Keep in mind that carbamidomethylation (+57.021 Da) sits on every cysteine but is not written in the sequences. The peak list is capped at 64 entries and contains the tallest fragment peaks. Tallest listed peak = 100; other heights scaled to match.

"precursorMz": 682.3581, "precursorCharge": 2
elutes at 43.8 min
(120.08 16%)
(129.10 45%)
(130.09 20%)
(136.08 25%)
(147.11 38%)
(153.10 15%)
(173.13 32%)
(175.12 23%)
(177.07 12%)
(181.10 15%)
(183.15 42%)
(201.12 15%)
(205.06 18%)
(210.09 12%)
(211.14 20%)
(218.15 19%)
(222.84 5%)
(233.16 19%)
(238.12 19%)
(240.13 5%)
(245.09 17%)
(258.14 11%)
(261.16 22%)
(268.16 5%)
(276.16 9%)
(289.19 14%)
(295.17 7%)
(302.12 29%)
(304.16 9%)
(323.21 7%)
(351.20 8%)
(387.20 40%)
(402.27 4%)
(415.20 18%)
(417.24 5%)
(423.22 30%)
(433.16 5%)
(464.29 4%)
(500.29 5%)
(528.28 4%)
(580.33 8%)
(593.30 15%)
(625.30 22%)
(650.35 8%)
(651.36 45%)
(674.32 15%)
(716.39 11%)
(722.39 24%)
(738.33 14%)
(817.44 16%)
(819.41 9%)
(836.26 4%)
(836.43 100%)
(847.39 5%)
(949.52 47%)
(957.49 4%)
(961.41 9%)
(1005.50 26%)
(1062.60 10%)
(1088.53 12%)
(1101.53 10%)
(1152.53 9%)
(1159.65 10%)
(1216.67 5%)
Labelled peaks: 175.12 -> y1 +R; 304.16 -> y2 +E; 417.24 -> y3 +L; 651.36 -> y5 +PH; 722.39 -> y6 +A; 836.43 -> y7 +N; 949.52 -> y8 +I; 1062.60 -> y9 +L; 1159.65 -> y10 +P; 580.33 -> y10++; 1216.67 -> y11 +G; 205.06 -> b2 +M(ox)G; 302.12 -> b3 +P; 415.20 -> b4 +L; 528.28 -> b5 +I; 819.41 -> y7-NH3; 238.12 -> b3-CH4SO; 351.20 -> b4-CH4SO; 464.29 -> b5-CH4SO; 625.30 -> b6-NH3; 177.07 -> a2; 387.20 -> a4; 500.29 -> a5; 268.16 -> internal GPL
Best match: M(ox)GPLINAPHLER (almost certain)
Mods: oxidation on M1 | Molecular formula: C59H98N18O17S | Precursor error: -4.5 ppm | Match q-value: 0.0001 | From protein: 4-trimethylaminobutyraldehyde dehydrogenase (Aldh9a1, Q9JLJ2) | Residues: 327-338 | Measured neutral mass: 1362.702 Da | Order taken from the database: P8-H9
Probably mixed in: LPM(ox)GMTAENLAAK/2 at m/z 681.84, with 147.11 -> y1; 211.14 -> b2; 218.15 -> y2; 289.19 -> y3; 402.27 -> y4; 716.39 -> y7; 817.44 -> y8; 961.41 -> b9; 1005.50 -> y10; 1152.53 -> y11

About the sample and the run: Organism: Mus musculus. The sample: material: male germ cells; fraction: fraction 3. Proteins were proteolysed with trypsin. Fragmentation was carried out by HCD, with Q Exactive HF as the instrument.